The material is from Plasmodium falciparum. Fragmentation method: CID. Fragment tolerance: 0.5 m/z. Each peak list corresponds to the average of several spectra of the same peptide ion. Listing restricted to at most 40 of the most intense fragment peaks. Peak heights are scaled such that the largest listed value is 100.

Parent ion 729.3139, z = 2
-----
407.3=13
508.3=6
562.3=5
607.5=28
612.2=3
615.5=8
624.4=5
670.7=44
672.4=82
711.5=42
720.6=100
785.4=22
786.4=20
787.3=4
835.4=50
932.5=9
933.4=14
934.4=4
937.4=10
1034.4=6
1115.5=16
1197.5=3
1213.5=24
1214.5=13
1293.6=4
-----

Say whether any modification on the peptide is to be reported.
Modified: yes (phosphorylation on S4 and oxidation on M5).

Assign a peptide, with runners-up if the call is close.
MLNS(ph)M(ox)IFTNYK
Conf.: 0.99

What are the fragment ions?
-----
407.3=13 y3-NH3
508.3=6 ?
562.3=5 ?
607.5=28 y9²⁺
612.2=3 ?
615.5=8 ?
624.4=5 ?
670.7=44 ?
672.4=82 y5
711.5=42 ?
720.6=100 p-H2O²⁺
785.4=22 y6
786.4=20 ?
787.3=4 ?
835.4=50 b7-H3PO4
932.5=9 y7
933.4=14 b7
934.4=4 b7 M+1
937.4=10 ?
1034.4=6 b8
1115.5=16 y9-H3PO4
1197.5=3 ?
1213.5=24 y9 or b10-H3PO4
1214.5=13 ?
1293.6=4 b10-H2O
-----